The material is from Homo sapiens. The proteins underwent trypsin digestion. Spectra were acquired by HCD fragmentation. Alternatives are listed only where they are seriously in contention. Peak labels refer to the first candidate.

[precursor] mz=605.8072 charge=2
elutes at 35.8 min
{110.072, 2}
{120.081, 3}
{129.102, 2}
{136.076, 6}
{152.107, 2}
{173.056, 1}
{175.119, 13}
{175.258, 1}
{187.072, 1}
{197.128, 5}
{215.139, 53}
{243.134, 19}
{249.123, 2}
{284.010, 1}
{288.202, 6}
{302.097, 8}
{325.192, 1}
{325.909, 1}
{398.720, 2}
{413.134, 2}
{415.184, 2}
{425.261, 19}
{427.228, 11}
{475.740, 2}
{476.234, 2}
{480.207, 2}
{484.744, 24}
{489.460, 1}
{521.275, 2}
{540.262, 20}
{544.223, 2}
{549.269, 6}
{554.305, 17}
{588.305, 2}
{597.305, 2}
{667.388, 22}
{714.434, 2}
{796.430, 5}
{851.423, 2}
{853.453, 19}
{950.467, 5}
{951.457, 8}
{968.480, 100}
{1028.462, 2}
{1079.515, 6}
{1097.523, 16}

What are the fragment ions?
175.119,y1
288.202,y2
425.261,y3
554.305,y4
667.388,y5
796.430,y6
398.720,y6^2
853.453,y7
427.228,y7^2
968.480,y8
484.744,y8^2
1097.523,y9
549.269,y9^2
243.134,b2
415.184,b4
544.223,b5
325.192,y5-H2O^2
950.467,y8-H2O
951.457,y8-NH3
475.740,y8-H2O^2
476.234,y8-NH3^2
1079.515,y9-H2O
540.262,y9-H2O^2
215.139,a2
173.056,int(N[+0.9840]G)
187.072,int(GE)
302.097,int(EN[+0.9840]G)
110.072,imm(H)

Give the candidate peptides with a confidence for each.
1. LEN[+0.9840]GELEHIR [confident]

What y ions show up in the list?
y1, y2, y3, y4, y5, y6, y7, y8 and y9.